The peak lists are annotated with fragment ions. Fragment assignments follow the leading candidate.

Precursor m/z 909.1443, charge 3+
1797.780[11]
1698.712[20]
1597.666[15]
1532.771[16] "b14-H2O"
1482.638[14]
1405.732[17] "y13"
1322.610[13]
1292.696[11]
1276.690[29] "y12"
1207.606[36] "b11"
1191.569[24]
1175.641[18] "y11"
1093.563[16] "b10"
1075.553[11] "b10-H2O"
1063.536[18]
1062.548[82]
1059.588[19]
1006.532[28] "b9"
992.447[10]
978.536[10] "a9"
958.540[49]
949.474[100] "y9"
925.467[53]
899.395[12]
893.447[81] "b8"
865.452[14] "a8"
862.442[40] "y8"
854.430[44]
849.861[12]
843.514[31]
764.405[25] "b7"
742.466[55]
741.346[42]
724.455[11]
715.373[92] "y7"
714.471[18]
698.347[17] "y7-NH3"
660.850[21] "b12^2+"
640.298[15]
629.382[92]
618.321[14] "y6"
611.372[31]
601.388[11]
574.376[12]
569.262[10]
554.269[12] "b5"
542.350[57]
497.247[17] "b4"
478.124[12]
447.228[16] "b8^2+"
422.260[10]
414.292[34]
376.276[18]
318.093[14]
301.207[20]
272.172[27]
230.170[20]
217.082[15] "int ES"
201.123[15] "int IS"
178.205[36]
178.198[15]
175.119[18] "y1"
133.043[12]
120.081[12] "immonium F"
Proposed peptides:
1. RNPEGPLEISNLETIISFPGGESLR, probability 99%
PTMs: none; Chemical formula: C119H193N33O40; Calculated mass: 2724.4083 Da; Precursor error: +1.0 ppm; Bond coverage: 15 of 24; Protein: Indoleamine 2,3-dioxygenase 2 (Ido2, Q8R0V5); Taxon: Mus musculus

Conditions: The analysed material came from Mus musculus. Sample conditions: run type: fraction series; material: liver; genotype: Hlcs floxed; time: 24 h fasted; tmt mix: eGFP-injected control and iCre-injected Hlcs liver knockout; fraction: 13. Proteins were subjected to digestion with trypsin. The instrument in this experiment was Orbitrap Fusion Lumos; ions were fragmented by HCD.